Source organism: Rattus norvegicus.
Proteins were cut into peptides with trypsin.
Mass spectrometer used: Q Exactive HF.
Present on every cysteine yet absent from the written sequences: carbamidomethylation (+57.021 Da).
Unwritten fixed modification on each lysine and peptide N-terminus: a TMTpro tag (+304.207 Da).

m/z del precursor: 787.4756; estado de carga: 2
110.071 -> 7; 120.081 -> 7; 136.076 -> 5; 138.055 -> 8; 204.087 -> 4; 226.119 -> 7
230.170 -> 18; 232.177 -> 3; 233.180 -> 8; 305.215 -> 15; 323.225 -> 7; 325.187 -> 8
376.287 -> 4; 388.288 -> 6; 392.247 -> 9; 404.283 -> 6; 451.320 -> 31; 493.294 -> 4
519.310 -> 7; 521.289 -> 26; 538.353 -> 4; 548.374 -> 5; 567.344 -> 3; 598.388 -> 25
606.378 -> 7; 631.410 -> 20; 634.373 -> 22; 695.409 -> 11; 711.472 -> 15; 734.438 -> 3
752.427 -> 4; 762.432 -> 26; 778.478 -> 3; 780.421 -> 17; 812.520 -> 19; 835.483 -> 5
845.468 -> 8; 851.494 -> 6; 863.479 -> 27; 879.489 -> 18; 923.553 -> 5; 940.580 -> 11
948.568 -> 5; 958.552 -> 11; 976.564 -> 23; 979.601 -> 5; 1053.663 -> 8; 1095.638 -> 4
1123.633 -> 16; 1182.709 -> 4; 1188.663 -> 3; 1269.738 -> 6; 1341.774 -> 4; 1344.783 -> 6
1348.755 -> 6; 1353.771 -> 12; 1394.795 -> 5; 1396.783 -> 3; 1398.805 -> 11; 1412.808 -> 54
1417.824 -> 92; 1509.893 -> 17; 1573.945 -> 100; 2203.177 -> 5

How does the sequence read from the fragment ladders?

The neutral mass calculated from the precursor m/z 787.4756 and charge 2+ is 1572.937 Da.

y series from the C-terminal end, starting value H2O + H+ (19.018):
y1 451.320: +432.302 = K(+304.21)
y2 598.388: +147.068 = F
y3 711.472: +113.084 = L/I
y4 812.520: +101.048 = T
y5 940.580: +128.060 = Q
y6 1053.663: +113.083 = L/I
y7 1182.709: +129.046 = E
Last y ion to MH+: 391.23 = S with the terminal +304.21

For the b series, read from the N-terminus and start from a proton (1.007):
b1 392.247: +391.240 = S with the terminal +304.21
b2 521.289: +129.042 = E
b3 634.373: +113.084 = L/I
b4 762.432: +128.059 = Q
b5 863.479: +101.047 = T
b6 976.564: +113.085 = L/I
b7 1123.633: +147.069 = F
What is left from the last b ion to MH+ less water: 432.30 = K(+304.21)

The match is SEIQTLFK (calculated mass 1572.937 Da). Note that the steps do not separate L from I.

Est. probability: 0.99
What each peak is: 451.32 = y1, 598.39 = y2, 711.47 = y3, 812.52 = y4, 940.58 = y5, 1053.66 = y6, 1182.71 = y7, 392.25 = b1, 521.29 = b2, 634.37 = b3, 762.43 = b4, 863.48 = b5, 976.56 = b6, 1123.63 = b7, 923.55 = y5-17, 845.47 = b5-18, 958.55 = b6-18, 493.29 = a2, 606.38 = a3, 734.44 = a4, 835.48 = a5, 948.57 = a6, 1095.64 = a7, 778.48 = precursor-18^2+, 1573.95 = precursor, 120.08 = imm. F, 305.22 = cleaved tag